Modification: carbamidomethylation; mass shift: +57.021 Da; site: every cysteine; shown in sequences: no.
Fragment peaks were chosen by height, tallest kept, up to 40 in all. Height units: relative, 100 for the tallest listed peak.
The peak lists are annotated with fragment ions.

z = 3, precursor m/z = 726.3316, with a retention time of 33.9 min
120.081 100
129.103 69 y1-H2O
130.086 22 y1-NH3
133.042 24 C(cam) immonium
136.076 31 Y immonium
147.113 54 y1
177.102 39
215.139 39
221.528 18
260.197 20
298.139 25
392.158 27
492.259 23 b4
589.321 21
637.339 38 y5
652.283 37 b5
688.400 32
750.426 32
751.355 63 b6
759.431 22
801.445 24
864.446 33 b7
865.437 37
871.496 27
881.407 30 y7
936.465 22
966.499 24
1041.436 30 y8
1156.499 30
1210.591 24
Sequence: [+42.0106]-QAHLCVLASNCDEPMYVK
Match probability: 0.35
Not ruled out: none
Observed mass: 2175.973 Da

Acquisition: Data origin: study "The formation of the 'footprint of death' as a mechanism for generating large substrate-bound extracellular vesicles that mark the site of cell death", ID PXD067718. Sample origin: Homo sapiens. Conditions of this sample: strain: A431; treatment: BH3-mimetic cocktail (ABT-737 plus S63845); dose: 2.5 µM ABT-737, 0.5 µM S63845. For digestion, trypsin was used. MS2 spectra: HCD, acquired on Orbitrap Eclipse.